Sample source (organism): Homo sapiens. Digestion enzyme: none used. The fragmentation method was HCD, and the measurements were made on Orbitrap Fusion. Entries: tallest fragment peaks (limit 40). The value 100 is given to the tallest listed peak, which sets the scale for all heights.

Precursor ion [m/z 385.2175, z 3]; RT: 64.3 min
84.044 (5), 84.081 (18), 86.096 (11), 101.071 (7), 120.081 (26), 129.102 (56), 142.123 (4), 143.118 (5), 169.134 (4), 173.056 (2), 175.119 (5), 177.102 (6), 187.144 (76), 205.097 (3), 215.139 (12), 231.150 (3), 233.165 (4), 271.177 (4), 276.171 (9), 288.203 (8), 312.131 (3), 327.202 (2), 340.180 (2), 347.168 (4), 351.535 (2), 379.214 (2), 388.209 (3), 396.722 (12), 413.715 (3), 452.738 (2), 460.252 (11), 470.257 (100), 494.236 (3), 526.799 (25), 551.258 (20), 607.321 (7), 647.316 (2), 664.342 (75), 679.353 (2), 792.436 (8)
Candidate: TLFKGFGDRL - confident
Chemical formula: C54H84N14O14
Theoretical neutral mass: 1152.6291 Da
Explained intensity: 76%
Bond coverage: 7 of 9
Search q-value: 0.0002
Order not shown by the fragments: G7-D8, R9-L10
Peak assignments: 470.257 (y8^2), 187.144 (a2), 664.342 (y6), 120.081 (imm F), 526.799 (y9^2), 84.081 (imm K-17), 215.139 (b2), 396.722 (y7^2), 86.096 (imm L/I), 460.252 (y4), 276.171 (FK internal), 288.203 (y2), 792.436 (y7), 607.321 (y5), 177.102 (GF-28 internal), 271.177 (y2-17), 205.097 (GF internal), 388.209 (y7-17^2), 351.535 (y9^3), 379.214 (precursor-18^3), 647.316 (y6-17), 173.056 (GD internal)